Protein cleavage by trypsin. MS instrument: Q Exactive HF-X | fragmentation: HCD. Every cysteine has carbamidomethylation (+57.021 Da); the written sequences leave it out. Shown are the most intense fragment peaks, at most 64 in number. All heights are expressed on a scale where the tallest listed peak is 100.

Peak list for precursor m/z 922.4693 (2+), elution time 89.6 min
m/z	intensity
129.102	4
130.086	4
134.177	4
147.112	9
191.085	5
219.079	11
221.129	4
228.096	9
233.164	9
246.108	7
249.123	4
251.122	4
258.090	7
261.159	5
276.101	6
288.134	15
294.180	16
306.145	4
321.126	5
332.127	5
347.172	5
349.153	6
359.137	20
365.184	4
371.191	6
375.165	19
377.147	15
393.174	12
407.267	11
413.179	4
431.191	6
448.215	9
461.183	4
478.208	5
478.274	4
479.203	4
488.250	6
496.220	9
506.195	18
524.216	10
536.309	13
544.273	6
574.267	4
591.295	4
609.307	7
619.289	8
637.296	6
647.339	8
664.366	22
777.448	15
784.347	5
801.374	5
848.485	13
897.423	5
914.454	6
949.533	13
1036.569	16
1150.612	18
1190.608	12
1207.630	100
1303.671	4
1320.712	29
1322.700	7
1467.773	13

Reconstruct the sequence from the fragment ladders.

Precursor m/z 922.4693, charge 2+, neutral mass 1842.924 Da.

y ladder as read from the C-terminus, with water plus a proton (19.018) as the base:
y1 147.112: +128.094 = K
y2 294.180: +147.068 = F
y3 407.267: +113.087 = L/I
y4 536.309: +129.042 = E
y5 664.366: +128.057 = Q
y6 777.448: +113.082 = L/I
y7 848.485: +71.037 = A
y8 949.533: +101.048 = T
y9 1036.569: +87.036 = S
y10 1150.612: +114.043 = N
y11 1207.630: +57.018 = G
y12 1320.712: +113.082 = L/I
y13 1467.773: +147.061 = F
Gap from the last y ion to MH+: 376.16 = a gap (residues unknown)

b ladder, read from the N-terminal end, beginning with a proton (1.007):
b2 219.079: +218.072 = a mass that would fit A + M(+15.99), or M + S
b3 276.101: +57.022 = G
b4 377.147: +101.046 = T
b5 524.216: +147.069 = F
b6 637.296: +113.080 = L/I

Result: <gap 218.072>GTFLGNSTALQELFK, incomplete where a mass is shown. Any L could be I.

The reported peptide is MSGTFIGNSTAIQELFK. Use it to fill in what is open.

- MS: calculated 218.073, observed 218.072
Whole peptide: calculated 1842.919 Da, measured 1842.924.

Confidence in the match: high, 99%
Matched peaks:
  129.10 y1-18
  130.09 y1-17
  147.11 y1
  191.09 a2
  219.08 b2
  221.13 TF-28 internal
  228.10 SGT-18 internal
  233.16 FI-28 internal
  246.11 SGT internal
  249.12 TF internal
  258.09 b3-18
  261.16 FI internal
  276.10 b3
  288.13 GTF-18 internal
  294.18 y2
  306.15 GTF internal
  349.15 a4
  359.14 b4-18
  371.19 IQE internal
  377.15 b4
  393.17 SGTF internal
  407.27 y3
  496.22 a5
  524.22 b5
  536.31 y4
  609.31 a6
  619.29 b6-18
  637.30 b6
  647.34 y5-17
  664.37 y5
  777.45 y6
  848.49 y7
  949.53 y8
  1036.57 y9
  1150.61 y10
  1190.61 y11-17
  1207.63 y11
  1320.71 y12
  1467.77 y13